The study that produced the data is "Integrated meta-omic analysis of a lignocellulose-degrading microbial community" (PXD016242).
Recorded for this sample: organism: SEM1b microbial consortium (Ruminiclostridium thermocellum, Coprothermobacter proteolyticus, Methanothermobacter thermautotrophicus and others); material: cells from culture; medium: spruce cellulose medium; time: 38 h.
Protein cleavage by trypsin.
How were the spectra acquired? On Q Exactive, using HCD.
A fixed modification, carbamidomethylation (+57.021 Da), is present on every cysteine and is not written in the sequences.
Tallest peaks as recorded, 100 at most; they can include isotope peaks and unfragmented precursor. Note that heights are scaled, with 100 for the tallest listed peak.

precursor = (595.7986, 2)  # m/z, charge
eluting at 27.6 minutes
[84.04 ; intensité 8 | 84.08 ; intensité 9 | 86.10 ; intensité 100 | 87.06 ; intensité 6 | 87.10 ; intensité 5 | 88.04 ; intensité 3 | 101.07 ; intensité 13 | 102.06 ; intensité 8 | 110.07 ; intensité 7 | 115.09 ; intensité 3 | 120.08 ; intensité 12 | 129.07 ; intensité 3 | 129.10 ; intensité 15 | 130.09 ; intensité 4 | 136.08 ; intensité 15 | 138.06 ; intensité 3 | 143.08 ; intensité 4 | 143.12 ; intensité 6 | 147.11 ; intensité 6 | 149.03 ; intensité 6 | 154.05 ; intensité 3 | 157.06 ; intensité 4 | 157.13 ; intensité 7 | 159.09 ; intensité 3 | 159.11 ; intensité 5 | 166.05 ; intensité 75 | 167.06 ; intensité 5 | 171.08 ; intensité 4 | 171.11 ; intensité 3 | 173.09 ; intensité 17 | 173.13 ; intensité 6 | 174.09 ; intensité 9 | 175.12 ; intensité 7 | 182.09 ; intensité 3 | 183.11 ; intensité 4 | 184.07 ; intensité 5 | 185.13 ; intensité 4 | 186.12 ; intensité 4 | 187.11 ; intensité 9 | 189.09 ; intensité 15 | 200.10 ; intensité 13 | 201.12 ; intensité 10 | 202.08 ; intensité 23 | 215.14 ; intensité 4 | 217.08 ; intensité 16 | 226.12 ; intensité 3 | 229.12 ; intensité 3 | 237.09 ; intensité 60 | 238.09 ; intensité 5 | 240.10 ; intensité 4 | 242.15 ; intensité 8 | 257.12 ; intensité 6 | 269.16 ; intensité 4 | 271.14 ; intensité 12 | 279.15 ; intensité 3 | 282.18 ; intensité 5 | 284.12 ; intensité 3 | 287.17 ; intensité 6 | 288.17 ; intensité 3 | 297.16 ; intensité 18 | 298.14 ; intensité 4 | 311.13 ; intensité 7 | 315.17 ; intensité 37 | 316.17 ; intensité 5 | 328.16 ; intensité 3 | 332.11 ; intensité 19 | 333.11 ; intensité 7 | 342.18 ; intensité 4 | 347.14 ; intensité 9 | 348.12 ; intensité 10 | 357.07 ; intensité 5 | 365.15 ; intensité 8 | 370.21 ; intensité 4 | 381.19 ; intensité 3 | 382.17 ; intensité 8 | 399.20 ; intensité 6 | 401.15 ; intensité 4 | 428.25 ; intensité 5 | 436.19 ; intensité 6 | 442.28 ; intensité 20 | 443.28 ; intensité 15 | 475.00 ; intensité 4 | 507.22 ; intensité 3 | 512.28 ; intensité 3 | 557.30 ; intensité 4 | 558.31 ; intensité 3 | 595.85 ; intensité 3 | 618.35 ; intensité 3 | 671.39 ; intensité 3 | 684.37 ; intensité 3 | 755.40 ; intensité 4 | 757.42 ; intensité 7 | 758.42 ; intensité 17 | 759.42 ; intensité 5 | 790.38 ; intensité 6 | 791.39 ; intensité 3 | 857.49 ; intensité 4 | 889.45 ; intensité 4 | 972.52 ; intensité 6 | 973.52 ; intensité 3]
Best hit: NSILQQAAQAM(+15.99)
Confidence: firm, 99%
Formula: C48H83N15O18S | Calculated mass: 1189.5761 Da | Precursor error: +5.5 ppm | Cleavages seen: 8 of 10 | Measured neutral mass: 1189.583 Da | Stretches of unproven order: N1-S2
Labelled peaks:
86.10 → immonium L/I
166.05 → y1
237.09 → y2
315.17 → b3
202.08 → b2
297.16 → b3-H2O
173.09 → y2-CH4SO
200.10 → int QA
101.07 → immonium Q
271.14 → int QAA
348.12 → y3-NH3
201.12 → int SI
347.14 → y3-H2O
174.09 → a2
242.15 → int LQ
84.04 → immonium Q-NH3
102.06 → y1-CH4SO
365.15 → y3
436.19 → y4
257.12 → int QQ
173.13 → int SI-CO
87.06 → a1
287.17 → a3
399.20 → int QQAA
428.25 → b4
184.07 → b2-H2O
87.10 → immonium L/I isotope
316.17 → b3 isotope
167.06 → y1 isotope
238.09 → y2 isotope
298.14 → b3-NH3
143.08 → int AA
370.21 → int LQQ
183.11 → int SI-H2O
342.18 → int AAQA
755.40 → b7
115.09 → int AA-CO
684.37 → b6
507.22 → y5
328.16 → int QQA